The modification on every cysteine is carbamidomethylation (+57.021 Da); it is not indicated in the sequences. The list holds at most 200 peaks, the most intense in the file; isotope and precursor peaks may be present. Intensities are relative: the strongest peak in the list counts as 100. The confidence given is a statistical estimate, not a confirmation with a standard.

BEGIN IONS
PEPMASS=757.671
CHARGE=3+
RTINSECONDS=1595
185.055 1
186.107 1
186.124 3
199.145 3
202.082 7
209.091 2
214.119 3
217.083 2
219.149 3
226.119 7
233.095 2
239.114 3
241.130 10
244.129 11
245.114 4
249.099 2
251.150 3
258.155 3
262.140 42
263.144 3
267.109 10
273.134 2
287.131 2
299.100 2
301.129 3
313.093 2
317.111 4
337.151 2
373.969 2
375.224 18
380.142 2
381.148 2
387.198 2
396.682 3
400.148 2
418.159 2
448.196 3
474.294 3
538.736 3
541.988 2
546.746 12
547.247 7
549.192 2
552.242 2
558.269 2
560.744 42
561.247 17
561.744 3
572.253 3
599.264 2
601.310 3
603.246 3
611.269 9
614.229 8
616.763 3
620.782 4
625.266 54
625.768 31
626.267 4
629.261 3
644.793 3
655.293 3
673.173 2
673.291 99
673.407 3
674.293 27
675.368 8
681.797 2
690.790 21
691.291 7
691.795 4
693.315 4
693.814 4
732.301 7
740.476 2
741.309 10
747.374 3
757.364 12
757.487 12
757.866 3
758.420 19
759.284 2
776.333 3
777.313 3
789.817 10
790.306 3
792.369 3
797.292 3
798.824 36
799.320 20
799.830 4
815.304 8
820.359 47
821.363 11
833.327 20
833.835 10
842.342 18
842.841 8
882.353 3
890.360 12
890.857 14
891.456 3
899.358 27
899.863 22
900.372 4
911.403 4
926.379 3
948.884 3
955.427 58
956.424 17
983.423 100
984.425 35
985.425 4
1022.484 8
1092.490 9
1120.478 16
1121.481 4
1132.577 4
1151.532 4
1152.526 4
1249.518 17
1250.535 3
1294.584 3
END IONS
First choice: TREGNDFYHEMTDSNVIDK [tentative]; TREGNDFYHEMTDSNVLDK [tentative]
Annotation for the leading candidate:
internal NV-CO	186.124
internal SN	202.082
internal NV	214.119
internal TD	217.083
internal MT	233.095
internal HE-CO	239.114
b2-NH3	241.130
y2-H2O	244.129
y2-NH3	245.114
internal HE-H2O	249.099
b2	258.155
y2	262.140
y2 M+1	263.144
internal HE	267.109
internal YH-CO	273.134
internal DSN-H2O	299.100
internal YH	301.129
internal DSN	317.111
b6++	337.151
y3	375.224
b3	387.198
internal TDSN	418.159
internal FYH	448.196
y4	474.294
b9-NH3++	552.242
b5	558.269
b9++	560.744
b9++ M+1	561.247
b9++ M+2	561.744
b10-NH3++	616.763
b10++	625.266
b10++ M+1	625.768
b10++ M+2	626.267
y11++	644.793
b6-H2O	655.293
b6	673.291
b6 M+1	674.293
y6	675.368
b11++	690.790
b11++ M+1	691.291
b11++ M+2	691.795
b12-H2O++	732.301
b12++	741.309
b13-H2O++	789.817
b13-NH3++	790.306
a7	792.369
b13++	798.824
b13++ M+1	799.320
b7	820.359
b7 M+1	821.363
b14-H2O++	833.327
b14-H2O++ M+1	833.835
b14++	842.342
b14++ M+1	842.841
b15-H2O++	890.360
b15-H2O++ M+1	890.857
y8	891.456
b15++	899.358
b15++ M+1	899.863
b15++ M+2	900.372
b16++	948.884
a8	955.427
a8 M+1	956.424
b8	983.423
b8 M+1	984.425
b8 M+2	985.425
y9	1022.484
a9	1092.490
b9	1120.478
b9 M+1	1121.481
y10	1151.532
y10 M+1	1152.526
b10	1249.518

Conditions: The sample: organism: Escherichia coli prey with Bdellovibrio bacteriovorus predator; strain: B. bacteriovorus HD100 Δbd0875 on E. coli S17-1; material: empty bdelloplasts enriched by Percoll gradient; genotype: predator deletion of bd0875 (MIDAS adhesin). Digestion protease: trypsin. MS instrument: Q Exactive | fragmentation: HCD.